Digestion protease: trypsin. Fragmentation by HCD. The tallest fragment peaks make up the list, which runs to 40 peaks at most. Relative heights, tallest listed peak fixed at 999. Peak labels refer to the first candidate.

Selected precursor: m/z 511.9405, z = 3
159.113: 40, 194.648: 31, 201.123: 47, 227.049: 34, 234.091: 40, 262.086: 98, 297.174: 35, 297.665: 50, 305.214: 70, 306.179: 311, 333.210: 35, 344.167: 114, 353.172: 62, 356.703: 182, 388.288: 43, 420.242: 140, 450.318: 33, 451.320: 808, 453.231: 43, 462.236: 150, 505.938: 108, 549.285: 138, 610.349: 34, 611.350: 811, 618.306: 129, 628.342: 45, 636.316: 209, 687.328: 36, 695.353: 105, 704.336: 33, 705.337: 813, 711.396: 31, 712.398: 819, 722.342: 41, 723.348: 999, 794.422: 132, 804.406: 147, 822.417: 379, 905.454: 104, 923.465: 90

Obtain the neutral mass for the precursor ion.
That works out to 1532.800 Da: (m/z − 1.00728) × 3.

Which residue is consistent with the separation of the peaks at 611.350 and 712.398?
The separation is 101.048, consistent with threonine (T) at residue mass 101.048.

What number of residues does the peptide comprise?
Residues: 8.

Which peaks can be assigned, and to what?
201.123 internal VT, 234.091 internal TC[+57.0215]-CO, 262.086 internal TC[+57.0215], 297.665 y2-NH3 2+, 305.214 tag ion, 306.179 y2 2+, 356.703 y3 2+, 420.242 b1, 451.320 y1, 505.938 parent-H2O 3+, 549.285 b2, 611.350 y2, 618.306 b3-H2O, 636.316 b3, 695.353 a4, 705.337 b4-H2O, 712.398 y3, 723.348 b4, 794.422 a5, 804.406 b5-H2O, 822.417 b5, 905.454 b6-H2O, 923.465 b6

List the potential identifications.
[+304.2071]-DESSVTC[+57.0215]K[+304.2071]
Certainty: 99%

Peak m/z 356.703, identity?
Peak at m/z 356.703, assigned y3 2+: the last 3 residues (TCK), charge 2+.

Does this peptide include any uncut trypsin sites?
No, none.

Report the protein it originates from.
Huntingtin (Htt, P42859), residues 797 to 804.

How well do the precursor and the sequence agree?
By calculation the m/z is 511.9407, which means an error of -0.3 ppm.